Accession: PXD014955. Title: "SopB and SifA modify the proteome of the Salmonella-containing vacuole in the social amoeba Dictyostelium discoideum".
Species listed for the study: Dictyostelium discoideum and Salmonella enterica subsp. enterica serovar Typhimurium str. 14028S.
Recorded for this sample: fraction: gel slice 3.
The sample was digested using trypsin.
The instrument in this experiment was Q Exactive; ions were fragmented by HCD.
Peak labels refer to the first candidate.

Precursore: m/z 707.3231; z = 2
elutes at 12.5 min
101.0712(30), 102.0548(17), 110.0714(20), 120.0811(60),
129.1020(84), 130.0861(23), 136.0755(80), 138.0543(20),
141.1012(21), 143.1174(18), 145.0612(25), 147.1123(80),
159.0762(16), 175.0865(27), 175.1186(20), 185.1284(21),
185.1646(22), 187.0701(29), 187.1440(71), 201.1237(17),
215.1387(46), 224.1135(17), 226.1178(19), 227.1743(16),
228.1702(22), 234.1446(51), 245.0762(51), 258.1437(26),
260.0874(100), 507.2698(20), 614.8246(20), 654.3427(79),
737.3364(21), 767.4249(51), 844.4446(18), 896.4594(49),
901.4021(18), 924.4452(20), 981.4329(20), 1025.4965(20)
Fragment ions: 102.05 is immonium E | 120.08 is immonium F | 129.10 is y1-18 | 130.09 is y1-17 | 145.06 is b2 | 147.11 is y1 | 234.14 is y2 | 245.08 is DE internal | 260.09 is b3 | 507.27 is y5 | 654.34 is y6 | 767.42 is y7 | 896.46 is y8 | 1025.50 is y9
Interpretation: SGDEEEIFSSVSK
Estimated confidence: 0.99
Modified residues: none; Precursor error: +0.7 ppm; Bond coverage: 9 of 12; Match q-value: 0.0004; Neutral mass: 1412.632 Da; Order not fixed by the main ion series: S1-G2, S9-V11